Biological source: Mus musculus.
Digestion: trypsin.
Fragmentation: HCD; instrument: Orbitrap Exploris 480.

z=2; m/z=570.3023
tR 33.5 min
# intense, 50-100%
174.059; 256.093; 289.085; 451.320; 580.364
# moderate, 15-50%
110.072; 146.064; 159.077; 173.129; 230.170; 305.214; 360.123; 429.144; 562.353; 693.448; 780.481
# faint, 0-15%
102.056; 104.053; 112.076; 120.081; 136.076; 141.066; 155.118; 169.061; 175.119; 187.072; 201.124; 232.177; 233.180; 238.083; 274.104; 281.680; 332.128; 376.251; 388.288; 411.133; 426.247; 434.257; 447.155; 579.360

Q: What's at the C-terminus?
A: The residue is lysine (K).

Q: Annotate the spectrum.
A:
imm(E) 102.06
imm(M) 104.05
internal AS-H2O 141.07
a1 146.06
internal AS 159.08
internal SL-CO 173.13
b1 174.06
internal DA 187.07
internal SL 201.12
internal DAS-H2O 256.09
internal DAS 274.10
b2 289.09
intact tag 305.21
a3 332.13
b3 360.12
b4-H2O 429.14
b4 447.16
y1 451.32
y2-H2O 562.35
y2 580.36
y3 693.45
y4 780.48

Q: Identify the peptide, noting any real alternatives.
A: [Acetyl]-MDASLEK[TMTpro] (99%)

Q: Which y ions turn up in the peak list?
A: y1, y2, y3 and y4.

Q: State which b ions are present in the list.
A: b1, b2, b3 and b4.

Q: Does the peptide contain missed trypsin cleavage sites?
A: No, none.